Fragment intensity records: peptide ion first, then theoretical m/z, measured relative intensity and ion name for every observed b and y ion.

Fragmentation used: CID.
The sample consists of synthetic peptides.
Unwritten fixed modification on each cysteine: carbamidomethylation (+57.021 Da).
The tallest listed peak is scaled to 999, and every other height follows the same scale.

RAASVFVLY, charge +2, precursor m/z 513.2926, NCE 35
422.756 = 999 [b8++]; 731.420 = 490 [b7+]; 844.504 = 310 [b8+]; 366.214 = 250 [b7++]; 485.283 = 250 [b5+]; 295.165 = 200 [y2+]; 182.081 = 130 [y1+]; 632.352 = 50 [b6+]; 394.234 = 30 [y3+]; 541.302 = 20 [y4+]

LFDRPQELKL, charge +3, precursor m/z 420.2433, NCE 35
499.785 = 999 [y8++]; 500.267 = 460 [b8++]; 573.319 = 450 [y9++]; 261.160 = 110 [b2+]; 564.314 = 90 [b9++]; 442.272 = 50 [y7++]; 364.221 = 30 [y6++]; 373.281 = 30 [y3+]; 443.725 = 30 [b7++]; 132.102 = 20 [y1+]
376.187 = 20 [b3+]; 727.435 = 20 [y6+]; 379.203 = 10 [b6++]

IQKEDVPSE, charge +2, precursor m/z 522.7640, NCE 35
713.383 = 999 [b6+]; 332.145 = 909 [y3+]; 803.378 = 410 [y7+]; 242.150 = 110 [b2+]; 614.314 = 90 [b5+]; 431.214 = 80 [y4+]; 449.237 = 80 [b8++]; 235.092 = 70 [y2+]; 897.468 = 60 [b8+]; 931.437 = 50 [y8+]
466.222 = 40 [y8++]; 810.436 = 40 [b7+]; 405.721 = 30 [b7++]; 499.287 = 30 [b4+]; 675.283 = 20 [y6+]

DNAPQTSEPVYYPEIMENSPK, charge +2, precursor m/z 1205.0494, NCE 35
1054.996 = 999 [y18++]; 1044.503 = 789 [y9+]; 1090.514 = 270 [y19++]; 843.348 = 200 [b8+]; 1039.469 = 100 [b10+]; 705.324 = 90 [y6+]; 818.408 = 50 [y7+]; 1147.536 = 50 [y20++]; 714.305 = 40 [b7+]; 947.450 = 40 [y8+]
574.283 = 30 [y5+]; 627.273 = 30 [b6+]; 1207.566 = 30 [y10+]; 526.226 = 20 [b5+]; 445.241 = 10 [y4+]; 783.879 = 10 [y13++]; 942.440 = 10 [y16++]; 1006.469 = 10 [y17++]

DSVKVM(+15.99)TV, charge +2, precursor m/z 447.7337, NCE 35
430.230 = 999 [b4+]; 593.333 = 240 [y5+]; 676.333 = 220 [b6+]; 777.381 = 200 [b7+]; 692.401 = 180 [y6+]; 389.194 = 150 [b7++]; 219.134 = 130 [y2+]; 203.066 = 120 [b2+]; 390.220 = 70 [y7++]; 302.135 = 60 [b3+]
465.238 = 60 [y4+]; 366.169 = 30 [y3+]; 529.298 = 30 [b5+]; 338.670 = 20 [b6++]; 346.704 = 20 [y6++]

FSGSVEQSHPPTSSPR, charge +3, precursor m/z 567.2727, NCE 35
733.355 = 999 [y14++]; 776.871 = 280 [y15++]; 661.328 = 180 [y12++]; 611.794 = 170 [y11++]; 235.108 = 70 [b2+]; 371.198 = 70 [y7++]; 483.244 = 60 [y9++]; 704.844 = 60 [y13++]; 547.283 = 40 [y5+]; 741.389 = 40 [y7+]
379.161 = 20 [b4+]; 439.728 = 20 [y8++]; 478.230 = 20 [b5+]; 274.145 = 10 [y5++]; 959.422 = 10 [b9+]

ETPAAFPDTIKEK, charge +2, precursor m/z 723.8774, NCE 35
608.832 = 999 [y11++]; 830.462 = 320 [y7+]; 977.530 = 210 [y8+]; 659.356 = 60 [y12++]; 1048.567 = 60 [y9+]; 617.293 = 50 [b6+]; 618.382 = 50 [y5+]; 470.225 = 40 [b5+]; 1216.657 = 40 [y11+]; 524.787 = 20 [y9++]
1119.604 = 20 [y10+]; 404.250 = 10 [y3+]

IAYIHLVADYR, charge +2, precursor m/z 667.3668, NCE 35
996.551 = 999 [b9+]; 338.182 = 939 [y2+]; 873.458 = 549 [y7+]; 623.315 = 390 [y5+]; 575.306 = 380 [y9++]; 736.399 = 330 [y6+]; 711.419 = 280 [b6+]; 598.335 = 250 [b5+]; 810.487 = 240 [b7+]; 524.246 = 170 [y4+]
348.192 = 150 [b3+]; 610.825 = 140 [y10++]; 437.233 = 110 [y7++]; 986.542 = 110 [y8+]; 453.209 = 70 [y3+]; 493.775 = 70 [y8++]; 881.524 = 70 [b8+]; 461.276 = 40 [b4+]; 1149.605 = 30 [y9+]; 1159.615 = 30 [b10+]
498.779 = 20 [b9++]; 441.266 = 10 [b8++]

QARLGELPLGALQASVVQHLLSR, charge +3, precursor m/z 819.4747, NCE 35
852.505 = 999 [y7+]; 1038.605 = 769 [y9+]; 753.437 = 719 [y6+]; 1109.643 = 649 [y10+]; 553.819 = 589 [b11++]; 625.378 = 460 [y5+]; 768.436 = 400 [b7+]; 1237.701 = 400 [y11+]; 610.362 = 390 [b12++]; 709.909 = 380 [b14++]
1098.137 = 380 [b21++]; 1041.595 = 370 [b20++]; 1106.632 = 350 [b11+]; 951.573 = 330 [y8+]; 1219.716 = 270 [b12+]; 518.301 = 250 [b10++]; 488.319 = 220 [y4+]; 674.391 = 220 [b13++]; 655.352 = 190 [b6+]; 844.994 = 190 [y16++]
901.536 = 180 [y17++]; 916.523 = 170 [b18++]; 978.573 = 170 [b9+]; 985.053 = 160 [b19++]; 375.235 = 150 [y3+]; 1035.595 = 140 [b10+]; 555.325 = 130 [y10++]; 711.415 = 130 [y13++]; 519.806 = 120 [y9++]; 675.896 = 120 [y12++]
739.926 = 120 [y14++]; 489.790 = 100 [b9++]; 802.960 = 90 [b16++]; 433.248 = 80 [b8++]; 619.354 = 80 [y11++]; 796.468 = 80 [y15++]; 426.756 = 70 [y7++]; 1418.811 = 70 [b14+]; 262.151 = 60 [y2+]; 1141.653 = 60 [b22++]
1347.774 = 60 [b13+]; 1350.785 = 60 [y12+]; 865.489 = 50 [b8+]; 1051.110 = 50 [y20++]; 313.193 = 40 [y5++]; 469.288 = 40 [b4+]; 476.290 = 40 [y8++]; 1604.912 = 40 [b16+]; 356.204 = 30 [b3+]; 526.310 = 30 [b5+]
994.568 = 30 [y19++]; 966.057 = 20 [y18++]; 1129.161 = 20 [y21++]; 1421.822 = 20 [y13+]; 1478.844 = 20 [y14+]; 1505.844 = 20 [b15+]; 1703.980 = 20 [b17+]; 1832.039 = 20 [b18+]; 244.663 = 10 [y4++]; 328.180 = 10 [b6++]
377.222 = 10 [y6++]; 384.722 = 10 [b7++]

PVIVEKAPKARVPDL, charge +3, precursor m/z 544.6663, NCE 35
718.435 = 999 [y13++]; 767.969 = 160 [y14++]; 661.893 = 150 [y12++]; 483.790 = 70 [y9++]; 612.359 = 70 [y11++]; 197.128 = 50 [b2+]; 448.272 = 50 [y8++]; 895.536 = 50 [y8+]; 750.948 = 40 [b14++]; 538.324 = 30 [b5+]
670.388 = 30 [y6+]; 310.213 = 20 [b3+]; 481.805 = 20 [b9++]; 517.324 = 20 [b10++]; 644.909 = 20 [b12++]; 666.419 = 20 [b6+]; 737.456 = 20 [b7+]; 966.573 = 20 [y9+]; 344.182 = 10 [y3+]; 409.281 = 10 [b4+]